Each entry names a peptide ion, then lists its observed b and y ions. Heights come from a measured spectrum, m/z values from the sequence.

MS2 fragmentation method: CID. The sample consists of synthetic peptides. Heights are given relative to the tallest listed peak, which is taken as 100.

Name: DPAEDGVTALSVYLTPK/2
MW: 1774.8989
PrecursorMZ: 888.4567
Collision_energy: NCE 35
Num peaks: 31
284.124 3 b3
345.213 20 y3
413.167 16 b4
458.297 3 y4
528.194 11 b5
585.215 10 b6
596.353 1 y11 2+
621.361 25 y5
682.377 1 y13 2+
684.284 66 b7
720.429 16 y6
782.417 1 y15 2+
785.331 23 b8
807.461 49 y7
830.943 8 y16 2+
856.368 27 b9
920.545 40 y8
969.452 35 b10
991.582 33 y9
1056.484 10 b11
1092.630 100 y10
1155.553 6 b12
1191.698 11 y11
1248.720 18 y12
1318.616 7 b13
1363.747 28 y13
1431.700 21 b14
1492.789 8 y14
1532.748 18 b15
1563.826 2 y15
1629.801 1 b16

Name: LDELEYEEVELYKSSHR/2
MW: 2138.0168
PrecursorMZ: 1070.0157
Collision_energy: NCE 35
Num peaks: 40
312.178 1 y2
358.161 8 b3
399.210 7 y3
471.245 5 b4
486.242 31 y4
510.267 1 y8 2+
559.801 1 y9 2+
600.288 5 b5
614.337 37 y5
688.844 2 y11 2+
763.351 8 b6
770.376 26 y12 2+
777.400 63 y6
827.398 1 b13 2+
834.897 17 y13 2+
870.914 1 b14 2+
890.484 61 y7
891.439 49 y14 2+
892.393 15 b7
914.430 1 b15 2+
955.960 100 y15 2+
982.960 1 b16 2+
1013.474 10 y16 2+
1019.527 78 y8
1021.436 22 b8
1118.595 49 y9
1120.505 17 b9
1247.638 47 y10
1249.547 20 b10
1362.631 11 b11
1376.680 46 y11
1525.694 7 b12
1539.744 39 y12
1653.789 1 b13
1668.786 10 y13
1740.821 6 b14
1781.870 1 y14
1827.854 1 b15
1910.913 1 y15
1964.912 9 b16

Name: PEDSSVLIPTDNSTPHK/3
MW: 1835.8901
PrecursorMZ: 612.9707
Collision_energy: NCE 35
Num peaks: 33
227.103 2 b2
284.172 1 y2
285.156 1 y5 2+
342.130 4 b3
342.177 4 y6 2+
381.224 5 y3
399.691 1 y7 2+
429.162 4 b4
450.215 1 y8 2+
482.272 3 y4
498.741 100 y9 2+
516.194 3 b5
555.283 11 y10 2+
569.304 3 y5
615.262 1 b6
661.359 2 y12 2+
683.347 3 y6
704.875 1 y13 2+
728.346 34 b7
748.391 2 y14 2+
798.374 3 y7
805.905 7 y15 2+
841.430 23 b8
845.900 4 b16 2+
870.426 2 y16 2+
899.422 3 y8
938.483 1 b9
996.474 38 y9
1039.531 1 b10
1109.559 1 y10
1154.558 1 b11
1222.643 1 y11
1355.633 1 b13

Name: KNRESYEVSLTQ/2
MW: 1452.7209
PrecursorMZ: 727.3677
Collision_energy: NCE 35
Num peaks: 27
243.145 1 b2
248.124 19 y2
361.208 4 y3
399.246 2 b3
448.240 7 y4
454.217 4 b7 2+
503.751 8 b8 2+
528.289 5 b4
547.267 16 b9 2+
547.309 16 y5
603.809 43 b10 2+
606.299 1 y10 2+
615.321 2 b5
654.333 100 b11 2+
663.320 7 y11 2+
676.351 3 y6
778.384 10 b6
839.415 2 y7
907.427 26 b7
926.447 2 y8
1006.495 65 b8
1055.489 1 y9
1093.527 12 b9
1206.611 49 b10
1211.590 3 y10
1307.659 11 b11
1325.633 11 y11

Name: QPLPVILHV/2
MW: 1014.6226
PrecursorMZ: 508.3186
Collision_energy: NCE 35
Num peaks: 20
226.119 1 b2
241.160 1 y4 2+
255.145 14 y2
290.694 1 y5 2+
339.203 56 b3
339.221 56 y6 2+
368.229 40 y3
395.763 38 y7 2+
436.255 2 b4
444.289 1 y8 2+
449.779 12 b8 2+
481.313 100 y4
535.324 1 b5
580.382 6 y5
648.408 1 b6
677.434 53 y6
761.492 1 b7
790.519 5 y7
887.571 1 y8
898.551 2 b8

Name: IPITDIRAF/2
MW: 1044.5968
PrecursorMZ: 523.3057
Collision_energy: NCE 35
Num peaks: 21
166.086 1 y1
211.144 9 b2
237.123 1 y2
311.171 1 y5 2+
324.228 3 b3
361.695 1 y6 2+
393.224 2 y3
405.248 2 b7 2+
418.237 2 y7 2+
425.276 2 b4
440.766 2 b8 2+
466.764 100 y8 2+
506.309 15 y4
540.303 9 b5
621.336 9 y5
653.387 1 b6
722.383 25 y6
809.488 1 b7
835.467 18 y7
880.525 1 b8
932.520 8 y8

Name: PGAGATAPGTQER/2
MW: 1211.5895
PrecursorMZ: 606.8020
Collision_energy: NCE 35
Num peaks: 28
175.119 1 y1
226.119 4 b3
283.140 5 b4
304.162 1 y2
344.175 1 y6 2+
354.177 17 b5
379.693 1 y7 2+
430.217 1 y8 2+
432.220 2 y3
455.225 6 b6
494.246 1 y10 2+
526.262 22 b7
529.765 1 y11 2+
533.268 2 y4
558.276 2 y12 2+
590.289 4 y5
623.315 1 b8
680.336 1 b9
687.342 100 y6
758.379 34 y7
781.384 2 b10
859.427 38 y8
909.442 1 b11
930.464 6 y9
987.485 9 y10
1038.485 2 b12
1058.522 4 y11
1115.544 2 y12

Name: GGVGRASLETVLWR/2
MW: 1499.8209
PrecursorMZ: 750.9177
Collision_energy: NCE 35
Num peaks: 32
214.119 1 b3
271.140 3 b4
293.159 1 b7 2+
361.198 15 y2
414.222 2 b9 2+
427.241 24 b5
464.746 6 b10 2+
474.282 22 y3
498.278 7 b6
502.282 1 y8 2+
514.280 4 b11 2+
570.822 2 b12 2+
573.351 16 y4
585.310 7 b7
615.851 10 y10 2+
644.362 6 y11 2+
663.862 11 b13 2+
674.398 100 y5
693.896 7 y12 2+
698.394 18 b8
803.441 36 y6
827.437 77 b9
916.525 28 y7
928.485 18 b10
1003.557 60 y8
1027.553 56 b11
1074.594 93 y9
1140.637 84 b12
1230.695 1 y10
1287.717 1 y11
1326.716 47 b13
1386.785 1 y12